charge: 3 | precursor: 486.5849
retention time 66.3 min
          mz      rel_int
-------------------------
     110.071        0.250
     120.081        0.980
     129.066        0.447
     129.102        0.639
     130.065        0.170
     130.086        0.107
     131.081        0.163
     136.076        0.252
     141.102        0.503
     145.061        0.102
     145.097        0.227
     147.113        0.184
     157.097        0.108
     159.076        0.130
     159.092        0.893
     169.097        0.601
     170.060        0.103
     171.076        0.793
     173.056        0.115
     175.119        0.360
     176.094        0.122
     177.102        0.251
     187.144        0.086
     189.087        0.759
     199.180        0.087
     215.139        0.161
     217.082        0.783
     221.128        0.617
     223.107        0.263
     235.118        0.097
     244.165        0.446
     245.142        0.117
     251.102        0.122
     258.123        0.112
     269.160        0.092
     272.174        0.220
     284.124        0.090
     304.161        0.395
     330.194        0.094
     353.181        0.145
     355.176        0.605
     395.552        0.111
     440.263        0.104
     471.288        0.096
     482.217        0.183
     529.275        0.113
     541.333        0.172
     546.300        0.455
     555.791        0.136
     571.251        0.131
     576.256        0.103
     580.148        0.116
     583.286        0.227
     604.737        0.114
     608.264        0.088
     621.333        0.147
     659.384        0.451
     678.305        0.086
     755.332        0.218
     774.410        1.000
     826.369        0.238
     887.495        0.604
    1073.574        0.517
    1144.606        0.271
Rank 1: TDPAWIDLK[GG]ER 0.99
Molecular formula: C64H100N18O21
Intensity explained: 43%
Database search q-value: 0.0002
Source protein: Adp-ribosylation factor gtpase-activating protein agd5 (A0A0F7SR34)
Location: 647-657
Species: Phaffia rhodozyma
Peak identities: 175.119 y1 | 304.161 y2 | 546.300 y3 | 659.384 y4 | 330.194 y4²⁺ | 774.410 y5 | 887.495 y6 | 1073.574 y7 | 1144.606 y8 | 621.333 y9²⁺ | 217.082 b2 | 571.251 b5 | 529.275 y3-NH3 | 189.087 a2 | 284.124 int DPA | 355.176 int PAW | 583.286 int PAWID | 159.092 W immonium

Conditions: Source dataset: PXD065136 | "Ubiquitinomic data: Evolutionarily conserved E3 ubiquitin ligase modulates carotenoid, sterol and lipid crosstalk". Sample source (organism): Phaffia rhodozyma. The sample: strain: CBS 6938; genotype: wild type; material: cells; time: 12 h culture; extract: K-ε-GG ubiquitin remnant peptide enrichment. Cleaved with trypsin. Mass spectrometer: Q Exactive HF-X. Fragmentation method: HCD.